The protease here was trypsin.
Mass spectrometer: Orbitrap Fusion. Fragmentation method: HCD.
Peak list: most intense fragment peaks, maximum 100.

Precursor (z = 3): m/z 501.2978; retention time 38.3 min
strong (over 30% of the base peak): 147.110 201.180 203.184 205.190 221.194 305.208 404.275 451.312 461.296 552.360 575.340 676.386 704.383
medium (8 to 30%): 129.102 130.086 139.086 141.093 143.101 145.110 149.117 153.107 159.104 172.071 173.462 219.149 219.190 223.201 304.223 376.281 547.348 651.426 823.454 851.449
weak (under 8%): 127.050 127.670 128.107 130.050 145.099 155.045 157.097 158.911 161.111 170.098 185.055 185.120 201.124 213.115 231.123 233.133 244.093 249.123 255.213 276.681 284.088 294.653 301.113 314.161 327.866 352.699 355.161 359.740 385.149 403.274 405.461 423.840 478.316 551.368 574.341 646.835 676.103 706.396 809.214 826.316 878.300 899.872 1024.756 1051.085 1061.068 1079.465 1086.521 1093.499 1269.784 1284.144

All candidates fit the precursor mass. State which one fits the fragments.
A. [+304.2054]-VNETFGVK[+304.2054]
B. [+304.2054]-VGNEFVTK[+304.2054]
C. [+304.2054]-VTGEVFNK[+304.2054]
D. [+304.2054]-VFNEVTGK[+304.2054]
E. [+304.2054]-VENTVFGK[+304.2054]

B. Matched ions (b and y): 2 for A, 8 for B, 2 for C, 2 for D and 2 for E.

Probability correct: 0.99
Peaks accounted for: 172.071 -> int. GN, 276.681 -> y2++, 301.113 -> int. GNE, 305.208 -> tag ion, 376.281 -> a1+, 404.275 -> b1+, 451.312 -> y1+, 461.296 -> b2+, 547.348 -> a3+, 552.360 -> y2+, 575.340 -> b3+, 651.426 -> y3+, 676.386 -> a4+, 704.383 -> b4+, 823.454 -> a5+, 851.449 -> b5+